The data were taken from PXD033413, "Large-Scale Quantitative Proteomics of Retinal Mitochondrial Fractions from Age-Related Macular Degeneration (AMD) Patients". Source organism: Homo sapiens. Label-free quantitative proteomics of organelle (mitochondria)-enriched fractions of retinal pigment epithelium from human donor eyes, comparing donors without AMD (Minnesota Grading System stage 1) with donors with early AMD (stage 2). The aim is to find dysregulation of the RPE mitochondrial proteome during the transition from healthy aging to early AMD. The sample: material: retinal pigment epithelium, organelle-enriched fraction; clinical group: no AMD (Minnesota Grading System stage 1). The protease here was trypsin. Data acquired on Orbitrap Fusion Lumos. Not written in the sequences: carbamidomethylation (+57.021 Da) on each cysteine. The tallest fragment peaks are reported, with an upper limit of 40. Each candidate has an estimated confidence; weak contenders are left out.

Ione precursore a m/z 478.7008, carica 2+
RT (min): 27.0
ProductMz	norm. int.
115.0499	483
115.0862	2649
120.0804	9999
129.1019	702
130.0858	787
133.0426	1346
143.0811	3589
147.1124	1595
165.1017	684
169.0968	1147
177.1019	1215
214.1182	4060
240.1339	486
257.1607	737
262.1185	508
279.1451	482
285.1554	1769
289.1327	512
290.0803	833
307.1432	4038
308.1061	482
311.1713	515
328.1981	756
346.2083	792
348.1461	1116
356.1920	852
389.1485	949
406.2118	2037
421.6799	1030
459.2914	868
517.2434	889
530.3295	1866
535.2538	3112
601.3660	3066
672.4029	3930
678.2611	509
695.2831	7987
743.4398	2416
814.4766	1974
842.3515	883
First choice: GGFCEVCK (confidence 99%)
Modifications: only the fixed ones | Calculated monoisotopic mass: 955.3892 Da | Precursor mass error: -2.2 ppm | Share of listed intensity explained: 54% | Protein match: Prosaposin (PSAP, P07602) | Location: 406-413 | Organism: Homo sapiens | Observed mass: 955.387 Da
Interpreted peaks: 115.05 b_2, 120.08 imm(F), 129.10 y_1-H2O, 130.09 y_1-NH3, 133.04 imm(C(cam)), 147.11 y_1, 262.12 b_3, 289.13 y_2-H2O, 290.08 int. CE, 307.14 y_2, 308.11 int. FC, 348.15 y_5++, 389.15 int. CEV, 406.21 y_3, 421.68 y_6++, 517.24 y_4-H2O, 535.25 y_4, 678.26 y_5-NH3, 695.28 y_5, 842.35 y_6